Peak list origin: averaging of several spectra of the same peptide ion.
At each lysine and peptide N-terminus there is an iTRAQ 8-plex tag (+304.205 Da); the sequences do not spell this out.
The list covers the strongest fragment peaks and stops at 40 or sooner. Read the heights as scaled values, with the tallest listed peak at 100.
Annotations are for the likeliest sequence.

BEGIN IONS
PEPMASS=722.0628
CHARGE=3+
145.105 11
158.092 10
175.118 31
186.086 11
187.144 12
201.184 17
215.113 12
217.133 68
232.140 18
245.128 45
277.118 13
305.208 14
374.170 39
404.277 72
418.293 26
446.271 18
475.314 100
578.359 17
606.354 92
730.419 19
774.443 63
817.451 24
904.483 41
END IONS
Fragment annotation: 175.118 [y(1)], 232.140 [y(2)], 446.271 [y(4)], 730.419 [y(7)], 817.451 [y(8)], 904.483 [y(9)], 404.277 [b(1)], 475.314 [b(2)], 606.354 [b(3)], 774.443 [b(5)], 158.092 [y(1)-NH3], 215.113 [y(2)-NH3], 578.359 [a(3)], 186.086 [internal GQ], 217.133 [internal PF-CO], 245.128 [internal PF], 277.118 [internal FE], 374.170 [internal PFE], 305.208 [intact tag]
Ranking: {"VAMPAPFEISSGQVTIGR": "very strong"}
Elemental formula: C89[13C]7H158N25[15N]O28S; Monoisotopic mass: 2163.1665 Da; Explained intensity: 92%; Order taken from the database: P4-A5, P6-I9, G12-V14, T15-I16

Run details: Sample: Arabidopsis thaliana. Ions fragmented via HCD.